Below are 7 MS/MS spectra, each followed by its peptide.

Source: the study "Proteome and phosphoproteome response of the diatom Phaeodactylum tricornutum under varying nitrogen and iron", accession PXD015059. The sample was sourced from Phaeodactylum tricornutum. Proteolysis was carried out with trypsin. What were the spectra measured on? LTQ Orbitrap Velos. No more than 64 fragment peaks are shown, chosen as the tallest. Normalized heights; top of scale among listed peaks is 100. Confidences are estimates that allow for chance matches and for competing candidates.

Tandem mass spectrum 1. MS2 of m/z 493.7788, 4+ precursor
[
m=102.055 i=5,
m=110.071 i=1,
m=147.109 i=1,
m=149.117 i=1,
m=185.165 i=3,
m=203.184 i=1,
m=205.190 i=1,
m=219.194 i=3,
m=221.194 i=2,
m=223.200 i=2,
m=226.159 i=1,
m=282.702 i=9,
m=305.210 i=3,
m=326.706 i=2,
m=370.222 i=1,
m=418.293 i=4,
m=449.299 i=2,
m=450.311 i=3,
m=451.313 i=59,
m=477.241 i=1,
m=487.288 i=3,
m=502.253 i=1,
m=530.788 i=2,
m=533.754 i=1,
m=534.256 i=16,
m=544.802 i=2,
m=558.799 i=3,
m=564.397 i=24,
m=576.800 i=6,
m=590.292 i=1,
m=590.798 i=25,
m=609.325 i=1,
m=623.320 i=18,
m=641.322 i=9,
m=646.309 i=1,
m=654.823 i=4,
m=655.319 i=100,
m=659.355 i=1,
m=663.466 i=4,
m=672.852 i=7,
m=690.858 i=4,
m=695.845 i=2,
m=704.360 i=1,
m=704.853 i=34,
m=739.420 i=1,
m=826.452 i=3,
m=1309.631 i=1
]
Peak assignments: 102.055 is imm. E, 226.159 is y1++, 282.702 is y2++, 305.210 is whole tag, 451.313 is y1+, 477.241 is b5++, 534.256 is b7++, 564.397 is y2+, 590.798 is b8++, 646.309 is b9-H2O++, 655.319 is b9++, 663.466 is y3+, 695.845 is b10-H2O++, 704.853 is b10++, 1309.631 is b9+
Best candidate: [iTRAQ8plex]-SM[Oxidation]REEGGLEVIK[iTRAQ8plex]
Est. probability: 0.98
Theoretical neutral mass: 1971.0920 Da
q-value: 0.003
Measured neutral mass: 1971.086 Da

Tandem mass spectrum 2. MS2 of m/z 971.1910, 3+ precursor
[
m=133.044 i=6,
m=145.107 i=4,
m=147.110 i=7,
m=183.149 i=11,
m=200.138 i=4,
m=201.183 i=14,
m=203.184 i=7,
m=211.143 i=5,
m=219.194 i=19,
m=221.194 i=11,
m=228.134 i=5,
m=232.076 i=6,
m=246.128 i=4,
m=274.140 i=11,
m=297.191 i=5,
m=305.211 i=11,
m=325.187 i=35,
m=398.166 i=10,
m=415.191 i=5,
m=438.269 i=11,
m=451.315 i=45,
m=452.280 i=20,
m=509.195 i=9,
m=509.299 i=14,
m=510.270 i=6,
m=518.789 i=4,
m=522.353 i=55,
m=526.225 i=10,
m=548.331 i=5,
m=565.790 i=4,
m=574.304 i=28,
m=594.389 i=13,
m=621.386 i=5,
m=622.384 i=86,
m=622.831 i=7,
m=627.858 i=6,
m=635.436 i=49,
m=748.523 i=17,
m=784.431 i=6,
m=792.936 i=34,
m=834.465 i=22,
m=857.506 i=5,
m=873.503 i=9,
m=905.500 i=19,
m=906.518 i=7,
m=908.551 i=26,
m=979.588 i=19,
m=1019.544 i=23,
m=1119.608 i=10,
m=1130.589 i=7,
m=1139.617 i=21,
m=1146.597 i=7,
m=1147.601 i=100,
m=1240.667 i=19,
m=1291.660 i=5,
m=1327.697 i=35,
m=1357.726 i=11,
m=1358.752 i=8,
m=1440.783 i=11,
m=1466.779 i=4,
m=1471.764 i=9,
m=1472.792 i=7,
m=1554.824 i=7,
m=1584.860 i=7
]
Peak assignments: 133.044 is imm. C(cam), 183.149 is internal LP-CO, 200.138 is internal LN-CO, 211.143 is internal LP, 228.134 is internal LN, 232.076 is internal C[Carbamidomethyl]A, 305.211 is whole tag, 325.187 is internal PLN, 398.166 is internal PDAN, 438.269 is internal PLNL, 451.315 is y1+, 452.280 is b1+, 509.299 is b2+, 522.353 is y2+, 526.225 is internal PDANQ, 594.389 is a3+, 622.384 is b3+, 635.436 is y3+, 748.523 is y4+, 834.465 is b5+, 905.500 is b6+, 908.551 is y5+, 979.588 is y6+, 1019.544 is b7+, 1119.608 is a8+, 1139.617 is y7+, 1147.601 is b8+, 1240.667 is y8+, 1327.697 is y9+, 1357.726 is b10+, 1440.783 is y10+, 1554.824 is y11+, 1584.860 is b12+
Best candidate: [iTRAQ8plex]-FGLPDANQPLNLSTC[Carbamidomethyl]AC[Carbamidomethyl]ILAK[iTRAQ8plex]
Est. probability: 0.99
Theoretical neutral mass: 2910.5557 Da
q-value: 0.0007
Measured neutral mass: 2910.551 Da

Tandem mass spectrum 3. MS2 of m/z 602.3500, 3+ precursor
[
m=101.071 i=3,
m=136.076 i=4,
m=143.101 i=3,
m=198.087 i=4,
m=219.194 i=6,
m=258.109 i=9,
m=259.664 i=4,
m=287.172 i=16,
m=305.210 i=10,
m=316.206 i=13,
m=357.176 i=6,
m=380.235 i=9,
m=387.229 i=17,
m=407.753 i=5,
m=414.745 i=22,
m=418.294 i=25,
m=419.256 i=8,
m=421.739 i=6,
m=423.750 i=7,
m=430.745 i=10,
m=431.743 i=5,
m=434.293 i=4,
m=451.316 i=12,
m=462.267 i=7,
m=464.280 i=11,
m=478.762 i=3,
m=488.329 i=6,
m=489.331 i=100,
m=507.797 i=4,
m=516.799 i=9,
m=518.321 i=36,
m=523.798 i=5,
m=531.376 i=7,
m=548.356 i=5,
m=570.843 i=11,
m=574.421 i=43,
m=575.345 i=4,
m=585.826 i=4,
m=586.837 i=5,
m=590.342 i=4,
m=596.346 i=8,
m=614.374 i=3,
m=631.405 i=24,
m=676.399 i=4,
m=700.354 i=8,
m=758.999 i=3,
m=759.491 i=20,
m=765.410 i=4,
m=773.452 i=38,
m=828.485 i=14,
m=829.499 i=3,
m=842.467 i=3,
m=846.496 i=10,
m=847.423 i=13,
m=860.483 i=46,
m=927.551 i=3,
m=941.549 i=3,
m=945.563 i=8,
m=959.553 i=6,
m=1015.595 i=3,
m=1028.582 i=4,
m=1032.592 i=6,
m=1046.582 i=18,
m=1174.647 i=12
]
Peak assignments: 101.071 is imm. Q, 305.210 is whole tag, 387.229 is y7++, 419.256 is b1+, 421.739 is y8-H2O++, 430.745 is y8++, 462.267 is y4+, 518.321 is b2+, 523.798 is y10++, 575.345 is y5+, 596.346 is p-H2O+++, 614.374 is b3-NH3+, 631.405 is b3+, 676.399 is y6+, 773.452 is y7+, 828.485 is b5-H2O+, 842.467 is y8-H2O+, 846.496 is b5+, 860.483 is y8+, 927.551 is b6-H2O+, 941.549 is y9-H2O+, 945.563 is b6+, 959.553 is y9+, 1028.582 is y10-H2O+, 1032.592 is b7+, 1046.582 is y10+, 1174.647 is y11+
Best candidate: [iTRAQ8plex]-NVIQSVSPTILSSR
Est. probability: 0.99
Theoretical neutral mass: 1804.0361 Da
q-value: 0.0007
Measured neutral mass: 1804.028 Da

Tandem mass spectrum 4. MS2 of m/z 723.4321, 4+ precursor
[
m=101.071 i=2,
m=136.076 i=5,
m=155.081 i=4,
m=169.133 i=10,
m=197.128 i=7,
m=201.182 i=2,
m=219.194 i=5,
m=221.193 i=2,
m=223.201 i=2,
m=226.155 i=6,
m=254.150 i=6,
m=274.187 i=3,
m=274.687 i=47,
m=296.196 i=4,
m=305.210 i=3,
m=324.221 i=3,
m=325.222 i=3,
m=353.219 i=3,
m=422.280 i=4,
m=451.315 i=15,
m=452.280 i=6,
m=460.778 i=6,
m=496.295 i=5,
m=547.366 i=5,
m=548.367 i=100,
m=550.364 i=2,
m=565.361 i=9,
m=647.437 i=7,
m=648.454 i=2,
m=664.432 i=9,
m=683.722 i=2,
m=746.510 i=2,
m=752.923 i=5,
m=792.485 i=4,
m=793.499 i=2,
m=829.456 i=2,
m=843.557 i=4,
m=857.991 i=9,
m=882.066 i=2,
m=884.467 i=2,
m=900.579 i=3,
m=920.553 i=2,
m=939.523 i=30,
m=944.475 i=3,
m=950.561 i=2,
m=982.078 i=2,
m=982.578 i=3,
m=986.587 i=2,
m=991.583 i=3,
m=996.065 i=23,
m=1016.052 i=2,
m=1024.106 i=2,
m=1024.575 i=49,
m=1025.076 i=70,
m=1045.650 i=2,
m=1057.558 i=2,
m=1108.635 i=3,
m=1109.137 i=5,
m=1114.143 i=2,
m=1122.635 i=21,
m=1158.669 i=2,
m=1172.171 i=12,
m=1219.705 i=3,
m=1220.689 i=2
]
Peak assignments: 101.071 is imm. Q, 136.076 is imm. Y, 155.081 is internal GP, 169.133 is internal PV-CO, 197.128 is internal PV, 254.150 is internal GPV, 274.687 is y2++, 296.196 is internal PVV, 305.210 is whole tag, 324.221 is y3++, 353.219 is internal GPVV, 422.280 is y5++, 451.315 is y1+, 452.280 is b1+, 548.367 is y2+, 565.361 is b2+, 647.437 is y3+, 664.432 is b3+, 746.510 is y4+, 752.923 is b10++, 792.485 is b4+, 843.557 is y5+, 857.991 is b12++, 900.579 is y6+, 920.553 is b5+, 939.523 is b13++, 950.561 is y14++, 991.583 is b6+, 996.065 is b14++, 1016.052 is b15-NH3++, 1024.575 is b15++, 1025.076 is b15++ isotope, 1114.143 is y17++, 1122.635 is b17++, 1172.171 is b18++, 1219.705 is b8+, 1220.689 is b19++
Best candidate: [iTRAQ8plex]-FIVQQALDERPLYIGPVVPK[iTRAQ8plex]
Est. probability: 0.99
Theoretical neutral mass: 2889.6942 Da
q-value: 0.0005
Measured neutral mass: 2889.699 Da

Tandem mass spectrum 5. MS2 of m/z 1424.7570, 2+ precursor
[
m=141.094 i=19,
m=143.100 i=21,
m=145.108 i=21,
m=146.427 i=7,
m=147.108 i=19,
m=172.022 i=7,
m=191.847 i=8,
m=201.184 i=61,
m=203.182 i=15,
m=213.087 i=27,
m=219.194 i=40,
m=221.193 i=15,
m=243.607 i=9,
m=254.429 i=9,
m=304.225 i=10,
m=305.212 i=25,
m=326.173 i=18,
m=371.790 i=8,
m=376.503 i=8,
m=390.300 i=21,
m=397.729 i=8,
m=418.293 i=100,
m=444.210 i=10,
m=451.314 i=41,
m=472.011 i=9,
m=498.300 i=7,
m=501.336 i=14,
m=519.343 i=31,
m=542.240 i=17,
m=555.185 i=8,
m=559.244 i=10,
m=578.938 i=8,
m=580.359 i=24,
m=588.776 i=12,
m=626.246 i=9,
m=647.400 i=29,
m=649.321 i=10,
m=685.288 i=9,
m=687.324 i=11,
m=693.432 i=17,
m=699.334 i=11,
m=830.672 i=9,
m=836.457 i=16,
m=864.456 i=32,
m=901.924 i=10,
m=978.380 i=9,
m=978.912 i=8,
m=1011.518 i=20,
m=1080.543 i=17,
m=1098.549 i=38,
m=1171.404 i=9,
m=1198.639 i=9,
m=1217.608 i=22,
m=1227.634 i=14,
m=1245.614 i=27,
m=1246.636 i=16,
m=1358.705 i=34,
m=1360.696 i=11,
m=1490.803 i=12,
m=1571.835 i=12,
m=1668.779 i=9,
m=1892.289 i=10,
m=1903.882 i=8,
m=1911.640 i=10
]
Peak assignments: 213.087 is internal PD, 305.212 is whole tag, 390.300 is a1+, 418.293 is b1+, 451.314 is y1+, 501.336 is b2-H2O+, 519.343 is b2+, 542.240 is internal PDLTD, 580.359 is y2+, 647.400 is b3+, 693.432 is y3+, 836.457 is a5+, 864.456 is b5+, 1011.518 is b6+, 1080.543 is b7-H2O+, 1098.549 is b7+, 1245.614 is b8+, 1358.705 is b9+, 1490.803 is y10+
Best candidate: [iTRAQ8plex]-LTQGC[Carbamidomethyl]FSFLPDLTDQQIEK[iTRAQ8plex]
Est. probability: 0.99
Theoretical neutral mass: 2847.4938 Da
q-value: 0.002
Measured neutral mass: 2847.499 Da

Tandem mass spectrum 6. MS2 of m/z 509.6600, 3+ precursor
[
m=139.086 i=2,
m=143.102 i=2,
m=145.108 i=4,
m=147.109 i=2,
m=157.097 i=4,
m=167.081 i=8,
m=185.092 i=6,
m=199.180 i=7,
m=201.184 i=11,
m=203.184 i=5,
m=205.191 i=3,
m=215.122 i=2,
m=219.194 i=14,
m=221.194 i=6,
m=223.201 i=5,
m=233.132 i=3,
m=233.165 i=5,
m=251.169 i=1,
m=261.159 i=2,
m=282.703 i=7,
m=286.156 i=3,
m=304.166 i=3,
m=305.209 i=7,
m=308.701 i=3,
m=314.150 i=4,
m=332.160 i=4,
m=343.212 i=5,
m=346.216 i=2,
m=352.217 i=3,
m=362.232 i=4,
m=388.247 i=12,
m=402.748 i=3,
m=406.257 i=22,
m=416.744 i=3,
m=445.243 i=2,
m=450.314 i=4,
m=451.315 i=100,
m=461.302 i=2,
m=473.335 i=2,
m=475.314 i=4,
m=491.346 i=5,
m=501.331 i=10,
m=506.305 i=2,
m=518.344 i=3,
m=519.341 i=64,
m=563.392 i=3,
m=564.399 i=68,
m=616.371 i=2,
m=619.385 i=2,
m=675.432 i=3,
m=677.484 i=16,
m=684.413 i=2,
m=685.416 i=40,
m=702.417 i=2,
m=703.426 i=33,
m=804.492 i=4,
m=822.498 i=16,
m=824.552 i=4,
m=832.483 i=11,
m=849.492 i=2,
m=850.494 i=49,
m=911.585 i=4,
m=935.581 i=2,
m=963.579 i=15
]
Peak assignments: 157.097 is internal PS-CO, 167.081 is internal PS-H2O, 185.092 is internal PS, 233.165 is internal FL-CO, 261.159 is internal FL, 282.703 is y2++, 305.209 is whole tag, 314.150 is internal PSF-H2O, 332.160 is internal PSF, 406.257 is b1+, 445.243 is internal LPSF, 451.315 is y1+, 491.346 is a2+, 501.331 is b2-H2O+, 519.341 is b2+, 564.399 is y2+, 675.432 is a4+, 677.484 is y3+, 685.416 is b4-H2O+, 703.426 is b4+, 822.498 is a5+, 824.552 is y4+, 832.483 is b5-H2O+, 850.494 is b5+, 911.585 is y5+, 935.581 is a6+, 963.579 is b6+
Best candidate: [iTRAQ8plex]-TLPSFLIK[iTRAQ8plex]
Est. probability: 0.99
Theoretical neutral mass: 1525.9693 Da
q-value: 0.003
Measured neutral mass: 1525.958 Da

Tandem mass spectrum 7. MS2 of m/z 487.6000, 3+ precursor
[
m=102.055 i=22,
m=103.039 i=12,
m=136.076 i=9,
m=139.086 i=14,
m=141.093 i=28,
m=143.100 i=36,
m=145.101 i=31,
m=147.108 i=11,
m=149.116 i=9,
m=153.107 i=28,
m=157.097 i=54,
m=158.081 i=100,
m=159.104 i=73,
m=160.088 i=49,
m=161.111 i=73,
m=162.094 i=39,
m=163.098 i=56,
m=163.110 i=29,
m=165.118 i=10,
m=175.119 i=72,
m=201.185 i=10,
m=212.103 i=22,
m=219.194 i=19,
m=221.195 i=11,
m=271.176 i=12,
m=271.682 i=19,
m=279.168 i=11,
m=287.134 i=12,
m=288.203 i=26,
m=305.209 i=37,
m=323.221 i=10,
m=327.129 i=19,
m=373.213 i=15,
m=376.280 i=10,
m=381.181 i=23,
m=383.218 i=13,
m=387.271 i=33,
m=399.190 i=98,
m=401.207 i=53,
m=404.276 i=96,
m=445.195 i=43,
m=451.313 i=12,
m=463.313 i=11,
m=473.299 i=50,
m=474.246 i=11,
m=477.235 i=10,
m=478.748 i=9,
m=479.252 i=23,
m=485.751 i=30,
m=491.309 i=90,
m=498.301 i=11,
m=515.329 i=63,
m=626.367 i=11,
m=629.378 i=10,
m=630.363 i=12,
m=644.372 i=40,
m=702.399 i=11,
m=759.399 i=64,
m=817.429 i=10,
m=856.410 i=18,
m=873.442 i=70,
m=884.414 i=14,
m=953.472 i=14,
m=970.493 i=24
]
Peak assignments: 102.055 is imm. E, 175.119 is y1+, 271.176 is y2-NH3+, 288.203 is y2+, 327.129 is internal PND, 387.271 is y3+, 404.276 is b1+, 463.313 is a2+, 473.299 is b2-H2O+, 477.235 is y8-NH3++, 485.751 is y8++, 491.309 is b2+, 498.301 is y4-NH3+, 515.329 is y4+, 626.367 is y5-H2O+, 644.372 is y5+, 759.399 is y6+, 817.429 is b5+, 856.410 is y7-NH3+, 873.442 is y7+, 953.472 is y8-NH3+, 970.493 is y8+
Best candidate: [iTRAQ8plex]-VSPNDEQVIR
Est. probability: 0.90
Theoretical neutral mass: 1459.7938 Da
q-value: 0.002
Measured neutral mass: 1459.778 Da